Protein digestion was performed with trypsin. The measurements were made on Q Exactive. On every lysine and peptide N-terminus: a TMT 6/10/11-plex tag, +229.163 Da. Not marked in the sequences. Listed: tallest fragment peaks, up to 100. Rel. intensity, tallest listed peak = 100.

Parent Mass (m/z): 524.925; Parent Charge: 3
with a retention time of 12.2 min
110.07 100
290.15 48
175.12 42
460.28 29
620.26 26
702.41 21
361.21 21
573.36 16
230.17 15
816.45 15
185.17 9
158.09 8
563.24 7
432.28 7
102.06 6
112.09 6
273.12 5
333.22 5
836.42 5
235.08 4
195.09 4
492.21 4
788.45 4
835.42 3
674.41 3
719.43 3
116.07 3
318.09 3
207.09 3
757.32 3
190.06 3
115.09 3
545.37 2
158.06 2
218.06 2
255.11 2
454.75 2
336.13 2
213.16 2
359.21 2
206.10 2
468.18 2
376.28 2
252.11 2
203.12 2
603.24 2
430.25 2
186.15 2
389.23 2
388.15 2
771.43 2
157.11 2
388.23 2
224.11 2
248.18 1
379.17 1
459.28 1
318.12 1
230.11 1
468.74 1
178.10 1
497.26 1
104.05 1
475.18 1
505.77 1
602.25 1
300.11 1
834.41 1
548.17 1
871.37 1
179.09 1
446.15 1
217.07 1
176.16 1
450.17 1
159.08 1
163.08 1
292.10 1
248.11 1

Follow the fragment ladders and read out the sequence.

A precursor at m/z 524.925 with charge 3+ means a neutral mass of 1571.753 Da.

y ladder from the C-terminus, baseline water + proton = 19.018:
y1 175.12: +156.10 = R
y2 290.15: +115.03 = D
y4 492.21: +202.06 = a gap that could be A + M, or C + V, or D + S
y5 563.24: +71.03 = A
y6 620.26: +57.02 = G
y7 757.32: +137.06 = H
y8 871.37: +114.05 = N
Interval from the last y ion to the full peptide (MH+): 701.39 = an unread stretch

The b series is read from the N-terminus and starts from a proton (1.007):
b1 361.21: +360.20 = M with the terminal +229.16
b2 460.28: +99.07 = V
b3 573.36: +113.08 = L/I
b4 702.41: +129.05 = E
b5 816.45: +114.04 = N

Sequence with mass gaps: MVLENHGA[202.06]DR. Leu and Ile weigh the same, so both are written L.

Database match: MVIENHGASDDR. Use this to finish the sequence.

SD accounts for the 202.06 gap (calc. 202.059).
Peptide mass: 1571.756 Da (calculated).

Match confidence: 99%
Fragment assignments: 102.06 Imm-E, 104.05 Imm-M, 110.07 Imm-H, 112.09 Imm-R-NH3, 157.11 y1-H2O, 158.09 y1-NH3, 159.08 internal AS, 175.12 y1, 185.17 internal VI-CO, 195.09 internal HG, 213.16 internal VI, 224.11 internal NH-CO, 230.17 intact tag, 252.11 internal NH, 273.12 y2-NH3, 290.15 y2, 318.09 internal SDD, 333.22 a1, 361.21 b1, 379.17 y7(2+), 388.15 y3-NH3, 432.28 a2, 460.28 b2, 468.74 b6-NH3(2+), 475.18 y4-NH3, 492.21 y4, 497.26 b7-NH3(2+), 505.77 b7(2+), 545.37 a3, 563.24 y5, 573.36 b3, 602.25 y6-H2O, 603.24 y6-NH3, 620.26 y6, 674.41 a4, 702.41 b4, 757.32 y7, 788.45 a5, 816.45 b5, 871.37 y8